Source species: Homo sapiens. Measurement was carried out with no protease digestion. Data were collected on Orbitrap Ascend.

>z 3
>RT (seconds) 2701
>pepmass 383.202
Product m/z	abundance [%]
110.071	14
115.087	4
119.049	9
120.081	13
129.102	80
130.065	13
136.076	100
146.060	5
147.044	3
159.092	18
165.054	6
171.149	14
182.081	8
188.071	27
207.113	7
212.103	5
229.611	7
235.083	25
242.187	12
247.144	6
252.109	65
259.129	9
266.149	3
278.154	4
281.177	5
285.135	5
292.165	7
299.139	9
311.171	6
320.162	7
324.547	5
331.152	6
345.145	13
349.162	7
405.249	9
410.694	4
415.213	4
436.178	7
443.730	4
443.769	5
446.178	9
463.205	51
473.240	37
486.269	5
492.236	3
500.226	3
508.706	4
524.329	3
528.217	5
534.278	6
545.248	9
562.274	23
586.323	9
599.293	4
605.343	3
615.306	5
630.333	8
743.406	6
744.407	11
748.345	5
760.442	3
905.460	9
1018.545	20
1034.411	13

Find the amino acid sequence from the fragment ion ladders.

The precursor's neutral mass is 1146.584 Da, given m/z 383.202 and charge 3+.

We read the y series from the C-terminus, starting from water plus a proton (19.018):
y1 182.081: +163.063 = Y
y2 345.145: +163.064 = Y
y3 473.240: +128.095 = K
y4 586.323: +113.083 = L/I
Last y ion to whole peptide (MH+): 561.27 = a gap that this step does not resolve

Reading from the N-terminal end, the b series starts at a proton (1.007):
b2 252.109: +251.102 = tentatively H + N, order unknown
b3 349.162: +97.053 = P
b4 463.205: +114.043 = N
b5 562.274: +99.069 = V

These steps get as far as <gap 251.102>PNVLKYY, leaving the gaps open. Leu and Ile weigh the same, so both are written L.

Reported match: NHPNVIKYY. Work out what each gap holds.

251.102 Da is NH, whose residues add up to 251.102.
Its calculated mass is 1146.582 Da, and the precursor gives 1146.584.

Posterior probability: 99%
Assignments:
  110.071 imm(H)
  136.076 imm(Y)
  182.081 y1
  212.103 int(PN)
  235.083 b2-NH3
  242.187 int(IK)
  252.109 b2
  292.165 int(KY)
  311.171 int(PNV)
  331.152 b3-H2O
  345.145 y2
  349.162 b3
  405.249 int(IKY)
  446.178 b4-NH3
  463.205 b4
  473.240 y3
  534.278 a5
  545.248 b5-NH3
  562.274 b5
  586.323 y4